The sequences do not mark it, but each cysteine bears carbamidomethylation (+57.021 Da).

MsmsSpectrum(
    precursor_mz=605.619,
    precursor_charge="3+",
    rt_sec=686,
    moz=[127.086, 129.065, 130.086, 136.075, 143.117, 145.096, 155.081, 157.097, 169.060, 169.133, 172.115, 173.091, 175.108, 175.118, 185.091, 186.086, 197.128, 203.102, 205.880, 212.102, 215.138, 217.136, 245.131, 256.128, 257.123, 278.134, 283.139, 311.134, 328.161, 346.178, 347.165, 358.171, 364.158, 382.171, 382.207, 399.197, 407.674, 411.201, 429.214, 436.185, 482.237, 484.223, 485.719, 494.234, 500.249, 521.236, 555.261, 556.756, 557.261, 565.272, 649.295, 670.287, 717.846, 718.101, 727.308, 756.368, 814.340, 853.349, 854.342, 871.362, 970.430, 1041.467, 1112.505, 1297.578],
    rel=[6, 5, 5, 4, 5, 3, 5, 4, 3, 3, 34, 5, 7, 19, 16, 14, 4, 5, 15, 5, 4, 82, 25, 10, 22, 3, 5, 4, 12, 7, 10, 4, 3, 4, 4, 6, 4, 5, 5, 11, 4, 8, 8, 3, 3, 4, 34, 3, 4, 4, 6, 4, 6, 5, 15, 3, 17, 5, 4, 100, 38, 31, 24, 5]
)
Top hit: MLTTAGQAAVGSGDAHGDR
Estimated confidence: 0.99
Close rivals: -
Modified residues: none; Intensity explained: 81%; Cleavages seen: 14 of 18; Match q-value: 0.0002; Taxon: Mus musculus
Peak assignments: {"175.118": "y1", "347.165": "y3", "484.223": "y4", "555.261": "y5", "278.134": "y5++", "670.287": "y6", "727.308": "y7", "364.158": "y7++", "814.340": "y8", "407.674": "y8++", "871.362": "y9", "436.185": "y9++", "970.430": "y10", "485.719": "y10++", "1041.467": "y11", "521.236": "y11++", "1112.505": "y12", "556.756": "y12++", "1297.578": "y14", "649.295": "y14++", "245.131": "b2", "346.178": "b3", "853.349": "y9-H2O", "854.342": "y9-NH3", "429.214": "b4-H2O", "500.249": "b5-H2O", "756.368": "b8-H2O", "217.136": "a2", "129.065": "internal AG", "145.096": "internal TA-CO", "155.081": "internal TA-H2O", "157.097": "internal VG", "173.091": "internal TA", "175.108": "internal TT-CO", "185.091": "internal TT-H2O", "186.086": "internal GQ", "197.128": "internal LT-H2O", "203.102": "internal TT", "215.138": "internal LT", "257.123": "internal AGQ", "328.161": "internal AGQA", "358.171": "internal TAGQ", "557.261": "y12++ isotope"}

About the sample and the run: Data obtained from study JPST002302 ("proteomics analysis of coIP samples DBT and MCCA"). Taxon: Mus musculus. Sample conditions: genotype: wild type; treatment: anti-DBT antibody pull-down. Peptides were generated by digestion with trypsin. How were the spectra acquired? On Q Exactive, using HCD.